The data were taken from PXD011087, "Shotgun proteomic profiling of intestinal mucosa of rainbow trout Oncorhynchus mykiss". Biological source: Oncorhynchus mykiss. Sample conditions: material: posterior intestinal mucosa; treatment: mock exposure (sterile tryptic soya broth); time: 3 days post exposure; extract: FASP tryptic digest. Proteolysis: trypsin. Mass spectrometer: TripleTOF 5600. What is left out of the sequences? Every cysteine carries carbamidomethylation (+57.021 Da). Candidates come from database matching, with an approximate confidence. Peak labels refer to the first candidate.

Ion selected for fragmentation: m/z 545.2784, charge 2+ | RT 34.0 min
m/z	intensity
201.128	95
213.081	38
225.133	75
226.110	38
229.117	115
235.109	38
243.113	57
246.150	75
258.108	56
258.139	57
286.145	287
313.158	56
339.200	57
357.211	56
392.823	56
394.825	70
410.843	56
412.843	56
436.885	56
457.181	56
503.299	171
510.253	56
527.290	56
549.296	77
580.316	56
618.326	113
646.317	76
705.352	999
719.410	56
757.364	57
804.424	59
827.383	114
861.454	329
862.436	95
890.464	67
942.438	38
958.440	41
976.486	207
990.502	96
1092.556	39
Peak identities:
y6	705.35
y8	861.45
b3	286.15
y9	976.49
y4	503.30
b2	229.12
y5	618.33
a2	201.13
y7	804.42
y9-H2O	958.44
Rank 1: LDGVSDSLQR (near certain, 99%)
Elemental formula: C44H76N14O18; Calculated mass: 1088.5462 Da; Precursor mass error: -3.6 ppm; Explained intensity: 57%; Bonds covered: 6 of 9